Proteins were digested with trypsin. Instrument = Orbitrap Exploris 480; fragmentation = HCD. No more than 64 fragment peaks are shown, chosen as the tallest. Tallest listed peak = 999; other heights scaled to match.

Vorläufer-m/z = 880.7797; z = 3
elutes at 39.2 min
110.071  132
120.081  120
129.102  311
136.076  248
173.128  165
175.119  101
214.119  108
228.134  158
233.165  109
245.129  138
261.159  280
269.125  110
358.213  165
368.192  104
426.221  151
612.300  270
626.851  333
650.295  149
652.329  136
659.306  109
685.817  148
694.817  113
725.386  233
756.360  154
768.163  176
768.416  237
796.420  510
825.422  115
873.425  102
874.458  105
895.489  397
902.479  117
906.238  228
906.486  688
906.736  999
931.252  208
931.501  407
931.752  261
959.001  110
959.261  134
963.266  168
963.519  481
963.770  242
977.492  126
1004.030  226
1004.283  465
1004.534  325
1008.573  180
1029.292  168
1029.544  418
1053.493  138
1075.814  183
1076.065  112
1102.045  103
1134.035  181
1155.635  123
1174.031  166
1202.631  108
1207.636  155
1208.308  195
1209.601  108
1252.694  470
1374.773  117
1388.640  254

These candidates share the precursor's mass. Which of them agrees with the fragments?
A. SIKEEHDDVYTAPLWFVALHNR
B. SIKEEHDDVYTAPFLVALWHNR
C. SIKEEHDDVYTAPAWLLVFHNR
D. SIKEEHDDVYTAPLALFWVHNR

Option B, SIKEEHDDVYTAPFLVALWHNR. Matched b and y fragment ions: 10 for A, 15 for B, 10 for C and 10 for D.

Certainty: very strong
Explained peaks:
imm H: 110.07
imm F: 120.08
imm Y: 136.08
a2: 173.13
y1: 175.12
int(PFL): 358.21
y3: 426.22
y4: 612.30
y10(2+): 626.85
b11-18(2+): 650.30
b11(2+): 659.31
b12-18(2+): 685.82
b12(2+): 694.82
y5: 725.39
y6: 796.42
b15(2+): 873.43
y7: 895.49
y8: 1008.57
b9: 1053.49
y9: 1155.64
y10: 1252.69
b12: 1388.64